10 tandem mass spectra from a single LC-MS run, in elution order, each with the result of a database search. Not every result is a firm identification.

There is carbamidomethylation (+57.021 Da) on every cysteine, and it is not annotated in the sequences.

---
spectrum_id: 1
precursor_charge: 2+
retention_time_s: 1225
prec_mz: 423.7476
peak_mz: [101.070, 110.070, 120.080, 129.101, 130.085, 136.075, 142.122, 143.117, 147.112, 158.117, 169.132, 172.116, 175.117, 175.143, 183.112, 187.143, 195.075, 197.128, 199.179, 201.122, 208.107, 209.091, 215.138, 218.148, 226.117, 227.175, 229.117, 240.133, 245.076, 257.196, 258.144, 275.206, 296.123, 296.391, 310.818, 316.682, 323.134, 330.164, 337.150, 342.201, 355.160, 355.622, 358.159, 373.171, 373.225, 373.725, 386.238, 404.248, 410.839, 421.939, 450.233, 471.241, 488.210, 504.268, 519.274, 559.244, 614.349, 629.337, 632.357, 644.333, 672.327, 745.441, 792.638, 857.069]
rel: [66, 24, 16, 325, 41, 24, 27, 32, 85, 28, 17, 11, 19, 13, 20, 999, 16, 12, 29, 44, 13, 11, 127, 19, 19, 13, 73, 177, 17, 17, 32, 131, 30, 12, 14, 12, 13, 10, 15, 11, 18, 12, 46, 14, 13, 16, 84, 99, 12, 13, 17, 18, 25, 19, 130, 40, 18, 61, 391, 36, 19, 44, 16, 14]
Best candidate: TLLDEKK (95%)
Observed mass: 845.481 Da
Fragment ions:
187.143: a2
632.357: y5
129.101: y1-H2O
240.133: int. EK-H2O
275.206: y2
519.274: y4
215.138: b2
404.248: y3
147.112: y1
386.238: y3-H2O
229.117: int. LD
358.159: int. LDE
201.122: int. LD-CO
745.441: y6
130.085: y1-NH3
258.144: int. EK
199.179: int. LL-CO
614.349: y5-H2O
471.241: int. LLDE
355.160: int. DEK-H2O
245.076: int. DE
257.196: y2-H2O
373.171: int. DEK
373.225: y6(2+)
227.175: int. LL
197.128: b2-H2O
316.682: y5(2+)
342.201: int. LLD

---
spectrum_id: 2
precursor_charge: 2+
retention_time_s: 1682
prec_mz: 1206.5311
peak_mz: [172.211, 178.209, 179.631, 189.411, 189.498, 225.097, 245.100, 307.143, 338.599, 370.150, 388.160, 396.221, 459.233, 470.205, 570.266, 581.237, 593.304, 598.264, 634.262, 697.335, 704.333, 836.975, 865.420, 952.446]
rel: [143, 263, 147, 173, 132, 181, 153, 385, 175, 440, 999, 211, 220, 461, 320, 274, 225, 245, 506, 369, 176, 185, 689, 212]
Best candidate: YSHVM(+15.99)VYGEYSQSPAVQYCK (90%)
Observed mass: 2411.048 Da
Fragment ions:
388.160: b3
865.420: y7
634.262: b5
470.205: y3
370.150: b3-H2O
307.143: y2
697.335: y5
570.266: b5-CH4SO
581.237: y4-NH3
598.264: y4
952.446: y8
396.221: int. PAVQ
225.097: int. SH

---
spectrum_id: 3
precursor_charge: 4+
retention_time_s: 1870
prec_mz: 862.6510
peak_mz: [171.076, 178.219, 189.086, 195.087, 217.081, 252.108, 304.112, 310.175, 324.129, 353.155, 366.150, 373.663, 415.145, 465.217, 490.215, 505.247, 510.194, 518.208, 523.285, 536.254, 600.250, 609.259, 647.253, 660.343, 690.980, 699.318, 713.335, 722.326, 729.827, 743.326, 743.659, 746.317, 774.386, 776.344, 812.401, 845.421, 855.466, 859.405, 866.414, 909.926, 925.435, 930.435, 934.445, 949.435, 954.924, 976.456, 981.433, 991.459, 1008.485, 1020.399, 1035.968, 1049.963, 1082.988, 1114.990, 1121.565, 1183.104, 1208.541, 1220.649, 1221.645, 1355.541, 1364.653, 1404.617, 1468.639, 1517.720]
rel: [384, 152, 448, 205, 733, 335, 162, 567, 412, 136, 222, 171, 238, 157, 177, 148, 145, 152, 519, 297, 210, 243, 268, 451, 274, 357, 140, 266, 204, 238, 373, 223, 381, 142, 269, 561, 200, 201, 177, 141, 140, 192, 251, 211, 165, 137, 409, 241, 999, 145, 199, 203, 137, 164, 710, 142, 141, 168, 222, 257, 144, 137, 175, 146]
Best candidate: TDSEFM(+15.99)HGYTLGLLHGEGHEVLYANHNVYK (90%)
Observed mass: 3446.575 Da
Fragment ions:
1008.485: y8
217.081: b2
1121.565: y9
310.175: y2
845.421: y7
523.285: y4
660.343: y5
189.086: a2
324.129: int. HGE
981.433: b18(2+)
774.386: y6
743.659: b20(3+) M+1
252.108: int. NH
1355.541: b12
991.459: y8-NH3
743.326: b20(3+)
415.145: b4-H2O
366.150: int. NHN
195.087: int. HG
1049.963: b19(2+)
1468.639: b13
304.112: b3
465.217: int. NHNV
1517.720: b14-CH4SO
1020.399: b9-CH4SO
776.344: b21(3+)
925.435: y16-NH3(2+)

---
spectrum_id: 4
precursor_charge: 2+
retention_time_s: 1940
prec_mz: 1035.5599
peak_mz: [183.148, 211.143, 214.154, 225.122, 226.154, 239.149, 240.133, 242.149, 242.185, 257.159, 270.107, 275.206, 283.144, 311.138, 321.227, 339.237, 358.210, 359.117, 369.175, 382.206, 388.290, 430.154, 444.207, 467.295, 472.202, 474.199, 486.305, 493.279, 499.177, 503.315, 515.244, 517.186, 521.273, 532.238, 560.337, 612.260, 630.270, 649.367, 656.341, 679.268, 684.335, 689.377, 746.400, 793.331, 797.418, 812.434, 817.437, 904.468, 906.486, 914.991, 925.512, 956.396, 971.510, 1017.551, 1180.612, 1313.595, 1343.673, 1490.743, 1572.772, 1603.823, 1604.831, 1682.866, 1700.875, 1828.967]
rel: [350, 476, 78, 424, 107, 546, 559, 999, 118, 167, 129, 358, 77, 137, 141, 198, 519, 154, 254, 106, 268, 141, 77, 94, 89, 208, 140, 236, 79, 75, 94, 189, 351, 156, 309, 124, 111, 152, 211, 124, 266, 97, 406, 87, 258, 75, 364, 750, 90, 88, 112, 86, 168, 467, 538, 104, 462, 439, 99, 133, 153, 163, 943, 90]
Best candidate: IQKPIFYYLSAGEGDIKK (99%)
Observed mass: 2069.105 Da
Fragment ions:
242.149: b2
1700.875: y15
904.468: y9
1180.612: y11
358.210: int. PIF
211.143: int. PI
1017.551: y10
1343.673: y12
1490.743: y13
225.122: b2-NH3
746.400: y7
817.437: y8
275.206: y2
521.273: int. PIFY
183.148: int. PI-CO
560.337: y5
388.290: y3
684.335: int. PIFYY
797.418: int. PIFYYL
474.199: int. FYY
339.237: int. KPI
257.159: int. QK
1682.866: y15-H2O
359.117: int. GEGD
1604.831: y14 M+1
486.305: int. KPIF
311.138: int. FY
1603.823: y14
242.185: int. IK
226.154: int. KP
689.377: y6
467.295: b4
1828.967: y16
914.991: y16(2+)
214.154: a2
283.144: int. FY-CO
503.315: y4

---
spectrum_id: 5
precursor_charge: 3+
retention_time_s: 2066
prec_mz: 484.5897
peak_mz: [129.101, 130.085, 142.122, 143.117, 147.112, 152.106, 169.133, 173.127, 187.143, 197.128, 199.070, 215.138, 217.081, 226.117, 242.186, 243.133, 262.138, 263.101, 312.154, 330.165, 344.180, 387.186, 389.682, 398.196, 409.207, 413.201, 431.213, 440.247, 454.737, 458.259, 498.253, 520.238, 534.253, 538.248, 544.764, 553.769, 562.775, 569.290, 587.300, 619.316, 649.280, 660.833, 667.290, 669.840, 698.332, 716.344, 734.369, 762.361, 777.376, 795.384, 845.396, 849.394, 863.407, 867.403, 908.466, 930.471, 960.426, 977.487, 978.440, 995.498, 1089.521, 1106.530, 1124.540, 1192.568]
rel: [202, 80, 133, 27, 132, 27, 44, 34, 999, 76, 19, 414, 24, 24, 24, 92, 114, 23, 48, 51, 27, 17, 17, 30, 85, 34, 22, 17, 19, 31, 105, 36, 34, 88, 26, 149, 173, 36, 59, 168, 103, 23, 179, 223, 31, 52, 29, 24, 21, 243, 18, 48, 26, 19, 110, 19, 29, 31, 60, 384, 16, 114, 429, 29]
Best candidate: ITIESLKEEFDK (99%)
Observed mass: 1450.747 Da
Fragment ions:
187.143: a2
1124.540: y9
215.138: b2
995.498: y8
795.384: y6
669.840: y11(2+)
129.101: y1-H2O
667.290: y5
562.775: y9(2+)
619.316: y10(2+)
553.769: y9-H2O(2+)
147.112: y1
262.138: y2
1106.530: y9-H2O
908.466: y7
498.253: y8(2+)
649.280: y5-H2O
243.133: int. IE
538.248: y4
409.207: y3
130.085: y1-NH3
197.128: b2-H2O
587.300: b10-NH3(2+)
330.165: int. IES
312.154: int. IES-H2O
520.238: y4-H2O
534.253: int. KEEF
977.487: y8-H2O
458.259: int. ESLK
398.196: y6(2+)
344.180: int. TIE
242.186: int. LK
217.081: int. ES
263.101: int. FD
660.833: y11-H2O(2+)
431.213: int. TIES
777.376: y6-H2O
199.070: int. ES-H2O
454.737: y7(2+)
387.186: int. KEE
389.682: y6-NH3(2+)

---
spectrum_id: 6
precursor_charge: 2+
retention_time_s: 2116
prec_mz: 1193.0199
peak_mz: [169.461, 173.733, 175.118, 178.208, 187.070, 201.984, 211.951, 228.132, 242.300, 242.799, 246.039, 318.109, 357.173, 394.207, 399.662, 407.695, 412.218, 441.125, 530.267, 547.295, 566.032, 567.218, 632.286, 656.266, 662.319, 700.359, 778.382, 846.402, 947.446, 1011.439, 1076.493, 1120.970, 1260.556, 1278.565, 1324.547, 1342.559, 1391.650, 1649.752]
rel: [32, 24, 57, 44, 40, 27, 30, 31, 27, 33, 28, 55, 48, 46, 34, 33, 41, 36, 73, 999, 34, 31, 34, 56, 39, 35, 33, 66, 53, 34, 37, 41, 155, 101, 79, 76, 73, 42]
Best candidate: GLGEM(+15.99)NAEQLWETTM(+15.99)DPQFR (70%); or GLGEMNAEQLW(+15.99)ETTM(+15.99)DPQFR (20%)
Observed mass: 2384.025 Da
Fragment ions, assuming the first:
547.295: y4
530.267: y4-NH3
846.402: y7-CH4SO
175.118: y1
947.446: y8-CH4SO
357.173: b4
187.070: int. GE
662.319: y5
1076.493: y9-CH4SO
1011.439: y8
228.132: b3

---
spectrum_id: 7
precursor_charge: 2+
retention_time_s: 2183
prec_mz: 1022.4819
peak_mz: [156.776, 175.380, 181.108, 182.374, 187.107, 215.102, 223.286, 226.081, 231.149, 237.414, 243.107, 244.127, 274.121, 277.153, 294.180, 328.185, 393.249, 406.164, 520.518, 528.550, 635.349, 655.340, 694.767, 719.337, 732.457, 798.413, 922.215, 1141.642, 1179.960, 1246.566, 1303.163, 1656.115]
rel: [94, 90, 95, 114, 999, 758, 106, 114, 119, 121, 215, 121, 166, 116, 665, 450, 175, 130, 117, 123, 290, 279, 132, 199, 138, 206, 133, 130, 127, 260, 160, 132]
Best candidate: DVLCEGDDKTLYNQVFK (90%)
Observed mass: 2042.949 Da
Fragment ions:
187.107: a2
215.102: b2
294.180: y2
328.185: b3
635.349: y5
1246.566: b11
243.107: int. NQ
798.413: y6
393.249: y3
274.121: int. LC
244.127: int. DK
277.153: y2-NH3

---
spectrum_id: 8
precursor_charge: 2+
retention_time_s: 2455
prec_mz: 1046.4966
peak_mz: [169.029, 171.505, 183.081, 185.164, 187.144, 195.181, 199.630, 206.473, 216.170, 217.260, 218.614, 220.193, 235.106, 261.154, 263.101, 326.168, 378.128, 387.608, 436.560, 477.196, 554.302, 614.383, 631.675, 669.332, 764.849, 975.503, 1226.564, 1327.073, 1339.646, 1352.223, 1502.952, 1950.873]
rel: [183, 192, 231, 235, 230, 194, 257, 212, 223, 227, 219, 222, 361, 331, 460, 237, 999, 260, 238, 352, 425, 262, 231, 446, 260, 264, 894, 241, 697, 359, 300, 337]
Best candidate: DFDVYIITQNVDDLHER (90%)
Observed mass: 2090.979 Da
Fragment ions:
378.128: b3
1226.564: y10
1339.646: y11
263.101: b2
669.332: y5
554.302: y4
235.106: a2
477.196: b4

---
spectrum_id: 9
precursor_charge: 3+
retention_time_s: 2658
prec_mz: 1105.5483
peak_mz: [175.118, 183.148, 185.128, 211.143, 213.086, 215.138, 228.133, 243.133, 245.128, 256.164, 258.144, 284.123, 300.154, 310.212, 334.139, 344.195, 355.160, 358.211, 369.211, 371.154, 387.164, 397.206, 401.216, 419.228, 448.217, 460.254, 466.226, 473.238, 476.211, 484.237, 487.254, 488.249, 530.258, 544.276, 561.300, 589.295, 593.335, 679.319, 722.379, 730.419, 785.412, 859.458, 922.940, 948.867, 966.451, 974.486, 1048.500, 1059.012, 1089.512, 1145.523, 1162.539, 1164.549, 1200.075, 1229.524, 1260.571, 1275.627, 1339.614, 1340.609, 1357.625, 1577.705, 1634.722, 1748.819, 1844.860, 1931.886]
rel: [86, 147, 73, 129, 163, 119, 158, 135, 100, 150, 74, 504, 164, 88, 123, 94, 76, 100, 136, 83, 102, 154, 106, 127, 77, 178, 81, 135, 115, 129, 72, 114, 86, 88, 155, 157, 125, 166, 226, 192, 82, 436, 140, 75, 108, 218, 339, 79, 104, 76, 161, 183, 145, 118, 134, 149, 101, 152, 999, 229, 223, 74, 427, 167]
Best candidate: AALEGFITLAPDALSPLGGYPGNDDEGRELQK (90%)
Observed mass: 3313.623 Da
Fragment ions:
1357.625: y12
284.123: int. APD
859.458: y7
1844.860: y17
1577.705: y14
1634.722: y15
974.486: y8
730.419: y6
1164.549: y22(2+)
1931.886: y18
679.319: y12(2+)
300.154: int. LEG
213.086: int. PD
228.133: int. LGG
589.295: b6
561.300: a6
397.206: int. LAPD
1340.609: y12-NH3
256.164: b3
183.148: int. PL-CO
1200.075: y23(2+)
922.940: y17(2+)
369.211: int. ALSP
243.133: int. LE
1260.571: y11
211.143: int. PL
484.237: int. PDALS
419.228: int. GFIT
334.139: int. EGF
215.138: int. IT
488.249: int. PLGGY
966.451: y18(2+)
1089.512: y9
1339.614: y12-H2O
785.412: b8-H2O
355.160: int. APDA
258.144: y2-NH3
185.128: int. AL

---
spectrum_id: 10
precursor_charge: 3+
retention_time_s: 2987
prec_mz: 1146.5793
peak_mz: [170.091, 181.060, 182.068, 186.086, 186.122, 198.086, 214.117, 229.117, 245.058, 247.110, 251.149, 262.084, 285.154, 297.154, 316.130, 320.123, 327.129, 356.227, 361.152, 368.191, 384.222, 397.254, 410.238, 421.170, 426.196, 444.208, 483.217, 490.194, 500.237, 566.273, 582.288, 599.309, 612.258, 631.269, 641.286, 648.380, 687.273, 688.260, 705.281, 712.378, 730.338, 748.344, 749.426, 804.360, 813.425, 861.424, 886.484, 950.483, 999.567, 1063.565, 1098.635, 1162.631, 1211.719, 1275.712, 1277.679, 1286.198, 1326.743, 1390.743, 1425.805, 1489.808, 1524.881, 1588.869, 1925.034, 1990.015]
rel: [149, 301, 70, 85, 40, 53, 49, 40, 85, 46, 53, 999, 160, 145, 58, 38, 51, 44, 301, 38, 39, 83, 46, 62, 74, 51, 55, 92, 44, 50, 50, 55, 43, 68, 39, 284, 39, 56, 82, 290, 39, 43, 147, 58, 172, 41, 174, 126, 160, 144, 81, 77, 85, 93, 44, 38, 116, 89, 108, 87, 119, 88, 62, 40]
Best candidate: NM(+15.99)VESGAVANVLTFGDEVVVDLVLHTPAM(+15.99)HIK (90%)
Observed mass: 3436.716 Da
Fragment ions:
262.084: b2
361.152: b3
712.378: y6
648.380: y6-CH4SO
886.484: y8-CH4SO
813.425: y7
999.567: y9-CH4SO
285.154: int. VAN
749.426: y7-CH4SO
297.154: b3-CH4SO
1063.565: y9
950.483: y8
1524.881: y14-CH4SO
1326.743: y12-CH4SO
1425.805: y13-CH4SO
1275.712: y11
490.194: b4
1390.743: y12
1588.869: y14
1489.808: y13
245.058: b2-NH3
186.086: int. AN
1211.719: y11-CH4SO
397.254: y3
705.281: b7
1098.635: y10-CH4SO
1162.631: y10
426.196: b4-CH4SO
1925.034: y18-CH4SO
421.170: int. TFGD
316.130: int. PAM(+15.99)
688.260: b7-NH3
251.149: int. LH
198.086: b2-CH4SO
566.273: int. PAM(+15.99)HI
214.117: int. NV
247.110: int. M(+15.99)V
229.117: int. VE
186.122: int. NV-CO
687.273: b7-H2O
384.222: int. VANV
641.286: b7-CH4SO
320.123: int. FGD

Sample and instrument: Organism: Flavobacterium johnsoniae UW101. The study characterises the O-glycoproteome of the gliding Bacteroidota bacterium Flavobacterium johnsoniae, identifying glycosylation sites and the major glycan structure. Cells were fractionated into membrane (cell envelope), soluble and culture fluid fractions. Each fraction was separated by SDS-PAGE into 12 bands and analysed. Experimental condition: strain: UW101; material: soluble fraction; extract: SDS-PAGE gel bands, trypsin digest. Protease for the digest: trypsin. Spectra from Orbitrap Fusion Lumos.